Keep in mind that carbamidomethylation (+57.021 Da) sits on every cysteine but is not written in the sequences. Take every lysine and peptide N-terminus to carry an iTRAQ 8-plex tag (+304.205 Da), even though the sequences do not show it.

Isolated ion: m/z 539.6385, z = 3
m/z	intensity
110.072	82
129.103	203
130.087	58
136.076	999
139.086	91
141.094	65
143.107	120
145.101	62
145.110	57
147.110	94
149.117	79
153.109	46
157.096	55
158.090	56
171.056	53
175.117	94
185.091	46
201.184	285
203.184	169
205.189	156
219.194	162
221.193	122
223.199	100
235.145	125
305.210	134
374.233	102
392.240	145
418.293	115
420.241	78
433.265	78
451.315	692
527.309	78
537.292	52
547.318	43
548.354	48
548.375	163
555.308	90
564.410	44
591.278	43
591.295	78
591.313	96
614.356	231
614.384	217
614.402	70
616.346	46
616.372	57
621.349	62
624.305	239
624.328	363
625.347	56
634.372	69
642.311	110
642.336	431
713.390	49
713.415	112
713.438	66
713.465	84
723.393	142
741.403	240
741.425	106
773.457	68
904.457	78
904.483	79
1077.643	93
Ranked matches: {"DGNVAEYLK": "very likely, 90%"}
Elemental formula: C58[13C]14H117N17[15N]2O22
Monoisotopic mass: 1615.9031 Da
Mass error: -5.8 ppm
Share of listed intensity explained: 26%
Bonds covered: 4 of 8
From protein: Transmembrane and coiled-coil domain family 3 (TMCC3, A0ABI7ZSM0)
Protein's organism: Felis catus
Observed mass: 1615.894 Da
Stretches of unproven order: G2-N3, V4-Y7
Peak assignments: 136.076 Y immonium; 305.210 whole tag; 392.240 a1; 420.241 b1; 451.315 y1; 564.410 y2; 591.313 b3

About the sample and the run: Source organism: Felis catus. Experimental condition: time: 7 days post-infection. Digest: trypsin. Measured on TripleTOF 5600.